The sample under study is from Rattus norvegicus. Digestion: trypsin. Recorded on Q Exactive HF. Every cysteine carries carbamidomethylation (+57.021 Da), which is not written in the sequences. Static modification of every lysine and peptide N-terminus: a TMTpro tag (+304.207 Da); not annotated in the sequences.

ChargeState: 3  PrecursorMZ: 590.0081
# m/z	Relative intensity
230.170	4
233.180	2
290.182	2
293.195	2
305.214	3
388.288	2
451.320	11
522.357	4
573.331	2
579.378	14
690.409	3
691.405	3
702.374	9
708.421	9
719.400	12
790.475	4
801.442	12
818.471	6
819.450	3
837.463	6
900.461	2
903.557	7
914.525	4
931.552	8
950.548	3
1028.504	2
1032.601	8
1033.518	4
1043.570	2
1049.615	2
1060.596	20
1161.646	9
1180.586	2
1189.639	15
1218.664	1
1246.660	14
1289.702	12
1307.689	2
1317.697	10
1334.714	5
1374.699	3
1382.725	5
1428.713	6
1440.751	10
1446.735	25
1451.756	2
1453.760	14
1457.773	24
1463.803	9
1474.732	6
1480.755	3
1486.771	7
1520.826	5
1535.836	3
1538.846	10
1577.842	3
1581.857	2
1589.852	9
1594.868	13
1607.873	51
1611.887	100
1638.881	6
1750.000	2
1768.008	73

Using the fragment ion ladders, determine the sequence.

Precursor at m/z 590.0081 and 3+, hence neutral mass 1767.002 Da.

y series, read from the C-terminus, beginning at water plus a proton (19.018):
y1 451.320: +432.302 = K(+304.21)
y2 522.357: +71.037 = A
y3 579.378: +57.021 = G
y4 708.421: +129.043 = E
y5 837.463: +129.042 = E
y6 950.548: +113.085 = L/I
y7 1049.615: +99.067 = V
From the last y ion to the intact peptide (MH+): 718.39 = an unresolved gap

The b-ion series, read from the N-terminus, with a start of 1.007 (one proton):
b(n) 719.400: +718.393 = an unresolved gap
b(n) 818.471: +99.071 = V
b(n) 931.552: +113.081 = L/I
b(n) 1060.596: +129.044 = E
b(n) 1189.639: +129.043 = E
b(n) 1246.660: +57.021 = G
b(n) 1317.697: +71.037 = A
Remaining mass between the last b ion and MH+ - H2O: 432.30 = K(+304.21)

Combined: <718.393>VLEEGAK. These steps give only the mass of each gap. Leu and Ile weigh the same, so both are written L.

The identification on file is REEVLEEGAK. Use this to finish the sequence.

[TMTpro]-REE accounts for the 718.393 gap (calc. 718.393).
Its calculated mass is 1767.002 Da, and the precursor gives 1767.002.

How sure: 0.99
Explained peaks: cleaved tag 305.214, y1 451.320, y2 522.357, b2-NH3 573.331, y3 579.378, y4-H2O 690.409, a3 691.405, b3-NH3 702.374, y4 708.421, b3 719.400, a4 790.475, b4-NH3 801.442, b4 818.471, y5-H2O 819.450, y5 837.463, a5 903.557, b5-NH3 914.525, b5 931.552, y6 950.548, a6 1032.601, b6-NH3 1043.570, y7 1049.615, b6 1060.596, a7 1161.646, b7 1189.639, a8 1218.664, b8 1246.660, y9-H2O 1289.702, b9 1317.697, parent 1768.008